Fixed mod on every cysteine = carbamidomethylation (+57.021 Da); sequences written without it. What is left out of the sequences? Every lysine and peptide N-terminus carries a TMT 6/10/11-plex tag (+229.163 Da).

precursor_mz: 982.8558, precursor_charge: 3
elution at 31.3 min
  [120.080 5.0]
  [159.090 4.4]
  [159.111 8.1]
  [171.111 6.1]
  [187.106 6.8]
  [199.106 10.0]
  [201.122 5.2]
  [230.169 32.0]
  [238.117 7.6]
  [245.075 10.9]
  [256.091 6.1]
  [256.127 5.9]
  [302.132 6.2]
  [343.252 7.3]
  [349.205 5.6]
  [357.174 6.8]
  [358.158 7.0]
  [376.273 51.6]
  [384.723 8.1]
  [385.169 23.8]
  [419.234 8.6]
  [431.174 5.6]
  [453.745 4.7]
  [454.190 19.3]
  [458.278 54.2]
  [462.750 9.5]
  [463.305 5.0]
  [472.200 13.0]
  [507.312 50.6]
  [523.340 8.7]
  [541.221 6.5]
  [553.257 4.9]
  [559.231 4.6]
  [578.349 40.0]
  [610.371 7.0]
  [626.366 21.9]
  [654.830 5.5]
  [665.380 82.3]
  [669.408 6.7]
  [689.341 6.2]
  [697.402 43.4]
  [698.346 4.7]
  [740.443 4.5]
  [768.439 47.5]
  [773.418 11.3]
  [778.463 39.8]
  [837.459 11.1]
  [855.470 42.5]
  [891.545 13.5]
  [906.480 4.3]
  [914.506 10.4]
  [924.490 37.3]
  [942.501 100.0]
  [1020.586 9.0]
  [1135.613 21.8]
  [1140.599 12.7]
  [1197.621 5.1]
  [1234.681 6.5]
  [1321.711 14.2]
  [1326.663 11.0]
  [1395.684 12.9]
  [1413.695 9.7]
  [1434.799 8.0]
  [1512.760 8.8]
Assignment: LDPAAASSPTGESVISVDELISAMK (99%)
Modifications: only the fixed ones
Elemental formula: C122[13C]8H218N28[15N]2O44S
Mass error: -7.4 ppm
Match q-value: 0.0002
Observed mass: 2945.546 Da
Residues the ladder does not order: P3-A4, P9-T10
Peak annotations: 942.50 b8; 665.38 y4; 458.28 b2; 376.27 y1; 507.31 y2; 768.44 b6; 697.40 b5; 855.47 b7; 578.35 y3; 778.46 y5; 924.49 b8-H2O; 230.17 tag ion; 385.17 int PTGE; 626.37 b4; 1135.61 y8; 1321.71 y10; 891.55 y6; 472.20 int PTGES; 1395.68 b13-H2O; 1140.60 b10; 837.46 b7-H2O; 1326.66 b12; 245.08 int DE; 914.51 a8; 199.11 int PT; 1413.70 b13; 1020.59 y7; 1512.76 b14; 159.11 int SV-CO; 1434.80 y11; 238.12 int PTG-H2O; 343.25 b1; 358.16 int DEL; 187.11 int SV; 669.41 a5; 1234.68 y9; 302.13 int SVD; 171.11 int PT-CO; 256.13 int PTG; 431.17 int SVDE; 201.12 int IS; 1197.62 b11; 740.44 a6

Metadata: Enzyme used for proteolysis: trypsin. The experiment used HCD for fragmentation.